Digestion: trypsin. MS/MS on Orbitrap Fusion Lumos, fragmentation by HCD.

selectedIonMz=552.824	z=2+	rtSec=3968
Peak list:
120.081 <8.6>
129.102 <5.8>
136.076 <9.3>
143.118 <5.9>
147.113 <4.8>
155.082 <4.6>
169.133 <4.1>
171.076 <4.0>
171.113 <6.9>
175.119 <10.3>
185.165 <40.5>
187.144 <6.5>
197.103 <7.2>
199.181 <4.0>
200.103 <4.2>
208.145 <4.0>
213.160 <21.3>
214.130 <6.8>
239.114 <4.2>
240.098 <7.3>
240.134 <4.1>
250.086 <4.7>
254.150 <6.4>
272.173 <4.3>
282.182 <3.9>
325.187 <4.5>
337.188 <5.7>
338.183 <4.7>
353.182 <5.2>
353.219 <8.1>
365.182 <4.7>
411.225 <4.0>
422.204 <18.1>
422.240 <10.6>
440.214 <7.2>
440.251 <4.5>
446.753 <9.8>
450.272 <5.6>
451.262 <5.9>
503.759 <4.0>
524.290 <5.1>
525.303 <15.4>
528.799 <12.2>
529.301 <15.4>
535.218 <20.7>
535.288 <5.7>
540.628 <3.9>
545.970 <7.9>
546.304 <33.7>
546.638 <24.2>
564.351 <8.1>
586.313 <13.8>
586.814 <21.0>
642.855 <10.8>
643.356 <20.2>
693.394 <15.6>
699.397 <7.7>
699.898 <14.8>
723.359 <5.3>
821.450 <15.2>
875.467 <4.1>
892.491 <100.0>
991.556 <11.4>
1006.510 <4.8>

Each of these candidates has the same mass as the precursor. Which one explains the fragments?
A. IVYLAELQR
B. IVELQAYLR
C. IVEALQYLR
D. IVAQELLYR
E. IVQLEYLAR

D (IVAQELLYR).

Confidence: very strong
Identified fragments:
| m/z | ion |
|---|---|
| 136.076 | Imm-Y |
| 175.119 | y1 |
| 185.165 | a2 |
| 213.160 | b2 |
| 338.183 | y2 |
| 411.225 | y6++ |
| 446.753 | y7++ |
| 451.262 | y3 |
| 564.351 | y4 |
| 693.394 | y5 |
| 821.450 | y6 |
| 875.467 | y7-NH3 |
| 892.491 | y7 |
| 991.556 | y8 |